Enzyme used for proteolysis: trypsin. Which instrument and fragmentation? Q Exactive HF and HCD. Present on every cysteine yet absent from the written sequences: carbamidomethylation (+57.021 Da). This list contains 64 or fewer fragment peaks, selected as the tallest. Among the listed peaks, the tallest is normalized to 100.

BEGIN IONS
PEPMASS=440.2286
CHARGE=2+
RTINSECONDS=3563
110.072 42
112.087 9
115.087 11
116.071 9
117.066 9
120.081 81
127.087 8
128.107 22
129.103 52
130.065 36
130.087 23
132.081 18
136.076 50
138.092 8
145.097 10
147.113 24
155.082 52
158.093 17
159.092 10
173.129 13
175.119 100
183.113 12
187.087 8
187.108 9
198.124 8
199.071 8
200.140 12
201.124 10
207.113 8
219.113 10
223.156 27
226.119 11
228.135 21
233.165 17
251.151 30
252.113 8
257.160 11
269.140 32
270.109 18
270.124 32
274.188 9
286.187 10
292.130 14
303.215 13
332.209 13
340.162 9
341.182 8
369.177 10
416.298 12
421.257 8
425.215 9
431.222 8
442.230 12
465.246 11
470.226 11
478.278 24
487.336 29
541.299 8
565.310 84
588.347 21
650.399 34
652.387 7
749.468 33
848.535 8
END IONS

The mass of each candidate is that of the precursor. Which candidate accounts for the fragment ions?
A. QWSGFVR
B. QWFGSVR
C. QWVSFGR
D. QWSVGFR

Answer: A

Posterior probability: 0.99
Assignments: y1+ at 175.119 | y5+ at 565.310 | imm F at 120.081 | y4+ at 478.278 | y1-NH3+ at 158.093 | int(SGF) at 292.130 | y2-NH3+ at 257.160 | imm W at 159.092 | y2+ at 274.188 | imm R-NH3 at 112.087 | y3+ at 421.257 | precursor-H2O++ at 431.222